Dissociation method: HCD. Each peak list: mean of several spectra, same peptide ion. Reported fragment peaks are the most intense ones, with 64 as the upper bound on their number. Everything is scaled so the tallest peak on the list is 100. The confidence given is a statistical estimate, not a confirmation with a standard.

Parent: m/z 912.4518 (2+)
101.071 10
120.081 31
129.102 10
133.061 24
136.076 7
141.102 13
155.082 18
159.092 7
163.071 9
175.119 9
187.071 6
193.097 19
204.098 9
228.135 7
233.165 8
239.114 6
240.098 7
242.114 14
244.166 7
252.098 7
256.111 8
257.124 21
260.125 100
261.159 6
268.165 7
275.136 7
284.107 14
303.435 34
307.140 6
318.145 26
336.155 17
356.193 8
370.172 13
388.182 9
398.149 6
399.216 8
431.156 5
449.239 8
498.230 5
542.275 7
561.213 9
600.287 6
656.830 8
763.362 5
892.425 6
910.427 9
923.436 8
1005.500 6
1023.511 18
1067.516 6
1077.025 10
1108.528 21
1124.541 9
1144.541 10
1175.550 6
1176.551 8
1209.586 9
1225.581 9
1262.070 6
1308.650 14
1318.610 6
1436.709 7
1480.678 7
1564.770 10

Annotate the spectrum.
163.071 -> y2, 260.125 -> y3, 388.182 -> y4, 187.071 -> b2, 763.362 -> b7, 910.427 -> b8, 1023.511 -> b9, 1209.586 -> b10, 1308.650 -> b11, 1436.709 -> b12, 1564.770 -> b13, 242.114 -> y3-H2O, 370.172 -> y4-H2O, 498.230 -> y5-H2O, 431.156 -> b4-H2O, 892.425 -> b8-H2O, 1005.500 -> b9-H2O, 356.193 -> int(VQQ), 542.275 -> int(WVQQ), 101.071 -> imm. Q, 120.081 -> imm. F, 159.092 -> imm. W

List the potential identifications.
EGFDVSKFIWVQQPGS
Est. probability: 99%

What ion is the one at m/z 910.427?
The ion at m/z 910.427 is b8, corresponding to the first 8 residues (EGFDVSKF), charge 1+.